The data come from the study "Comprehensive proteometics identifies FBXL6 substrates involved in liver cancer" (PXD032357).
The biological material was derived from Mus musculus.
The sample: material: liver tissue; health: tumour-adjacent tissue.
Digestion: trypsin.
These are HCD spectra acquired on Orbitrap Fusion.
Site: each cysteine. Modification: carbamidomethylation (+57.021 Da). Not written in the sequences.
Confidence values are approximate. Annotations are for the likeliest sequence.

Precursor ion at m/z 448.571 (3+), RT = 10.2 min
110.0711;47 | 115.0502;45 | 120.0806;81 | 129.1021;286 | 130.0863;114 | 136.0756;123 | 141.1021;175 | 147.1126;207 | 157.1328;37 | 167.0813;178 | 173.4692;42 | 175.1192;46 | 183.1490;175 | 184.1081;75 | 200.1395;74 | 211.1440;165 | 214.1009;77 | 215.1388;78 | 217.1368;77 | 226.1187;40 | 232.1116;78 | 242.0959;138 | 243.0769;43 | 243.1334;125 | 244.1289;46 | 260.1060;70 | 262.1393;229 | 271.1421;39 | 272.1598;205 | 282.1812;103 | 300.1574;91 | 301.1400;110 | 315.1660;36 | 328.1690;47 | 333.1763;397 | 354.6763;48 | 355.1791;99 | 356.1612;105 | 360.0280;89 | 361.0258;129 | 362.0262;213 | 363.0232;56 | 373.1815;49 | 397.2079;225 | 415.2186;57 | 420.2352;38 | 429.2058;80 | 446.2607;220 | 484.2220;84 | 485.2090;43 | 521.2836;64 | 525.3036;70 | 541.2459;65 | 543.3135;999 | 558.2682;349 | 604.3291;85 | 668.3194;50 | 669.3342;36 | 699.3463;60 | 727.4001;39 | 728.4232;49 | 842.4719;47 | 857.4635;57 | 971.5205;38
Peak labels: y1 at 147.11 | y2 at 262.14 | y3 at 333.18 | y4 at 446.26 | y5 at 543.31 | y5++ at 272.16 | y7 at 842.47 | y8 at 971.52 | b2 at 260.11 | y1-H2O at 129.10 | y1-NH3 at 130.09 | y2-H2O at 244.13 | y3-H2O at 315.17 | y5-H2O at 525.30 | b2-H2O at 242.10 | b2-NH3 at 243.08 | b3-H2O at 355.18 | b3-NH3 at 356.16 | b4-H2O at 484.22 | b4-NH3 at 485.21 | b5-H2O at 541.25 | a2 at 232.11 | internal PL-CO at 183.15 | internal PL at 211.14 | internal LE-CO at 215.14 | internal LE at 243.13 | internal PLA at 282.18 | internal LEG at 300.16 | internal PLAD at 397.21 | internal EGK[+114.0429] at 429.21
Top hit: QMLEGK[+114.0429]PLADK, probability 99%
PTMs: a diglycine remnant of ubiquitin on K6; Theoretical neutral mass: 1342.6915 Da; Share of listed intensity explained: 63%; Bonds covered: 8 of 10; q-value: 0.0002; Organism: Mus musculus; Order not fixed by the main ion series: Q1-M2, G5-K6